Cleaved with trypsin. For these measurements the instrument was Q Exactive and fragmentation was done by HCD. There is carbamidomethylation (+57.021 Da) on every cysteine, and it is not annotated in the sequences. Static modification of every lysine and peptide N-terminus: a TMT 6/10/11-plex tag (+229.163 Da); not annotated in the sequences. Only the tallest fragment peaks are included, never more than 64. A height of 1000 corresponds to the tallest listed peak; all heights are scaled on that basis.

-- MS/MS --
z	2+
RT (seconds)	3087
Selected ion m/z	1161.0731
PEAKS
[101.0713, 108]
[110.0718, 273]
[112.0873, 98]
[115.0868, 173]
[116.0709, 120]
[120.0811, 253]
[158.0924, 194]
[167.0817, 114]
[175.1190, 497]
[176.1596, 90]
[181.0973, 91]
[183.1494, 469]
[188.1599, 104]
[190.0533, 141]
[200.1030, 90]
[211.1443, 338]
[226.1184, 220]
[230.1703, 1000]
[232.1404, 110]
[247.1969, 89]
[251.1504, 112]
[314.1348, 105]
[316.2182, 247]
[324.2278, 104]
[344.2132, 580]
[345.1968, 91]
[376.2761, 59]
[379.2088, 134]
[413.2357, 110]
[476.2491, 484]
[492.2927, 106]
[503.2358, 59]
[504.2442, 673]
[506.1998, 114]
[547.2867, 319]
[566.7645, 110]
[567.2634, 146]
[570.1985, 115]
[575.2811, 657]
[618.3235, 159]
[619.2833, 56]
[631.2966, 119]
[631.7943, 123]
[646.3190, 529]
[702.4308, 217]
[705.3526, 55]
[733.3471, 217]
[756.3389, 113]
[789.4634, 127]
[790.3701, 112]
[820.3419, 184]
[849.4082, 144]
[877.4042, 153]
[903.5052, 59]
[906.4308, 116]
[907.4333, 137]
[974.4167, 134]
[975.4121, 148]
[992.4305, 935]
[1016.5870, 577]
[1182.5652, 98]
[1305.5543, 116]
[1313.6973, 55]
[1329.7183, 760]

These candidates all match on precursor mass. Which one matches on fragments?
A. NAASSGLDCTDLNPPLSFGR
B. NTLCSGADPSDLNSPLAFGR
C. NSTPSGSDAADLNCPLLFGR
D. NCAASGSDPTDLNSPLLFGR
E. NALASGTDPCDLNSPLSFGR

Candidate D, NCAASGSDPTDLNSPLLFGR.

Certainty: confident
Ion assignments:
Imm-R-NH3 112.09
Imm-F 120.08
y1-NH3 158.09
y1 175.12
internal PL-CO 183.15
internal PL 211.14
tag ion 230.17
y2 232.14
internal DPT 314.13
a1 316.22
internal PLL 324.23
b1 344.21
y3 379.21
a2 476.25
y4 492.29
b2 504.24
a3 547.29
b3 575.28
a4 618.32
b4 646.32
y6 702.43
a5 705.35
b5 733.35
y7 789.46
b6 790.37
a7 849.41
b7 877.40
y8 903.51
b8-H2O 974.42
b8-NH3 975.41
b8 992.43
y9 1016.59
b11 1305.55
y12 1329.72